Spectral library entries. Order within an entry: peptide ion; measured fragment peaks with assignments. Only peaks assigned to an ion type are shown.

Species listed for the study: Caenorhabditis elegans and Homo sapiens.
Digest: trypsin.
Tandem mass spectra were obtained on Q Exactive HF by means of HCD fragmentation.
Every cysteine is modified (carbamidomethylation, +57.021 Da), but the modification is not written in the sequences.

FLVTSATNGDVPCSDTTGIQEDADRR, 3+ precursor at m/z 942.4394
mz 233.1644 int 100 id a2
mz 261.1590 int 73 id b2
mz 331.2201 int 46 id y2
mz 360.2270 int 12 id b3
mz 517.2870 int 15 id y4
mz 631.3111 int 14 id y11(2+)
mz 860.8735 int 67 id y15(2+)
mz 910.4138 int 82 id y16(2+)
mz 967.9244 int 13 id y17(2+)
mz 996.4316 int 17 id y18(2+)
mz 1053.4695 int 40 id y19(2+)
mz 1103.9866 int 39 id y20(2+)
mz 1139.5096 int 20 id y21(2+)
mz 1183.0095 int 20 id y22(2+)
mz 1225.0225 int 19 id y23-NH3(2+)
mz 1233.5342 int 39 id y23(2+)
mz 1283.0792 int 27 id y24(2+)
How sure: near certain

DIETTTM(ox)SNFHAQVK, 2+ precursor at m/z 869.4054
mz 129.1019 int 17 id y1-H2O
mz 130.0859 int 17 id y1-NH3
mz 147.1125 int 19 id y1
mz 201.1230 int 100 id a2
mz 229.1180 int 49 id b2
mz 246.1797 int 11 id y2
mz 358.1603 int 20 id b3
mz 445.2761 int 22 id y4
mz 582.3346 int 17 id y5
mz 729.4037 int 7 id y6
mz 930.4738 int 21 id y8
mz 1013.5193 int 13 id y9-CH4SO
mz 1077.5151 int 11 id y9
mz 1114.5652 int 17 id y10-CH4SO
How sure: near certain

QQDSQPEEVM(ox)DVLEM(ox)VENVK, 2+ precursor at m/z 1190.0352
mz 203.0658 int 15 id int DS
mz 227.1025 int 28 id int PE
mz 239.1133 int 29 id b2-H2O
mz 240.0973 int 79 id b2-NH3
mz 246.1821 int 16 id y2
mz 257.1244 int 28 id b2
mz 354.1409 int 41 id b3-H2O
mz 355.1234 int 81 id b3-NH3
mz 356.1439 int 40 id int PEE
mz 360.2232 int 21 id y3
mz 441.1734 int 46 id b4-H2O
mz 442.1574 int 57 id b4-NH3
mz 455.2131 int 15 id int PEEV
mz 459.1791 int 31 id b4
mz 489.2682 int 40 id y4
mz 569.2319 int 68 id b5-H2O
mz 570.2179 int 21 id b5-NH3
mz 587.2425 int 25 id b5
mz 588.3369 int 19 id y5
mz 671.3661 int 34 id y6-CH4SO
mz 717.2788 int 37 id int PEEVM(ox)D
mz 735.3589 int 18 id y6
mz 800.4128 int 20 id y7-CH4SO
mz 864.4048 int 36 id y7
mz 896.9155 int 17 id y15(2+)
mz 913.4931 int 31 id y8-CH4SO
mz 925.3602 int 15 id b8-NH3
mz 977.4934 int 35 id y8
mz 1274.6326 int 33 id y11-CH4SO
mz 1338.6036 int 19 id y11
mz 1728.8303 int 100 id y15-CH4SO
mz 1792.8435 int 61 id y15
How sure: near certain

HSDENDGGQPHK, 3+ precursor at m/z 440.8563
mz 101.0709 int 17 id imm(Q)
mz 102.0549 int 9 id imm(E)
mz 110.0711 int 100 id imm(H)
mz 115.0501 int 10 id int GG
mz 129.1021 int 14 id y1-H2O
mz 130.0862 int 19 id y1-NH3
mz 147.1121 int 26 id y1
mz 186.0861 int 6 id int GQ
mz 203.0657 int 6 id int SD
mz 207.1233 int 14 id int PH-CO
mz 225.0976 int 23 id b2
mz 235.1181 int 47 id int PH
mz 243.1096 int 4 id int GGQ
mz 266.1614 int 12 id y2-H2O
mz 284.1707 int 20 id y2
mz 322.1164 int 6 id b3-H2O
mz 340.1239 int 22 id b3
mz 363.2153 int 9 id y3-H2O
mz 381.2239 int 51 id y3
mz 451.1580 int 4 id b4-H2O
mz 469.1667 int 23 id b4
mz 492.2589 int 7 id y4-NH3
mz 565.1984 int 5 id b5-H2O
mz 566.2972 int 6 id y5
mz 583.2077 int 16 id b5
mz 623.3287 int 18 id y6
mz 681.2079 int 3 id b6-NH3
How sure: near certain

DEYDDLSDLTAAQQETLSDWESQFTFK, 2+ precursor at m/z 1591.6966
mz 229.1173 int 15 id int DL
mz 245.0763 int 50 id b2
mz 279.0963 int 10 id int YD
mz 294.1803 int 33 id y2
mz 344.1447 int 18 id int DDL
mz 390.1274 int 10 id b3-H2O
mz 394.1234 int 60 id int YDD
mz 395.2282 int 52 id y3
mz 408.1389 int 32 id b3
mz 417.1952 int 10 id int SDLT
mz 431.1784 int 18 id int DDLS
mz 505.1538 int 28 id b4-H2O
mz 507.2045 int 8 id int YDDL
mz 523.1641 int 28 id b4
mz 542.2969 int 60 id y4
mz 620.1808 int 29 id b5-H2O
mz 638.1912 int 52 id b5
mz 653.3286 int 17 id y5-NH3
mz 670.3536 int 25 id y5
mz 723.2789 int 23 id a6
mz 733.2692 int 25 id b6-H2O
mz 751.2757 int 49 id b6
mz 757.3869 int 100 id y6
mz 820.3027 int 19 id b7-H2O
mz 838.3088 int 21 id b7
mz 868.4118 int 10 id y7-H2O
mz 886.4277 int 49 id y7
mz 935.3262 int 21 id b8-H2O
mz 953.3396 int 21 id b8
mz 1048.4019 int 14 id b9-H2O
mz 1066.4178 int 19 id b9
mz 1072.5060 int 93 id y8
mz 1149.4603 int 20 id b10-H2O
mz 1167.4641 int 14 id b10
mz 1187.5341 int 47 id y9
mz 1220.4935 int 15 id b11-H2O
mz 1238.5112 int 8 id b11
mz 1257.5327 int 8 id y10-NH3
mz 1274.5624 int 100 id y10
mz 1291.5311 int 9 id b12-H2O
mz 1309.5415 int 8 id b12
mz 1387.6439 int 36 id y11
mz 1488.6953 int 51 id y12
mz 1599.7290 int 17 id y13-H2O
mz 1617.7312 int 40 id y13
mz 1727.7808 int 8 id y14-H2O
mz 1728.7675 int 33 id y14-NH3
mz 1745.7996 int 25 id y14
mz 1856.8362 int 38 id y15-NH3
mz 1873.8622 int 21 id y15
mz 1927.8787 int 11 id y16-NH3
mz 1944.8944 int 56 id y16
mz 1998.8981 int 8 id y17-NH3
mz 2015.9281 int 47 id y17
mz 2099.9480 int 8 id y18-NH3
mz 2116.9697 int 32 id y18
mz 2230.0430 int 10 id y19
mz 2432.1169 int 10 id y21
How sure: near certain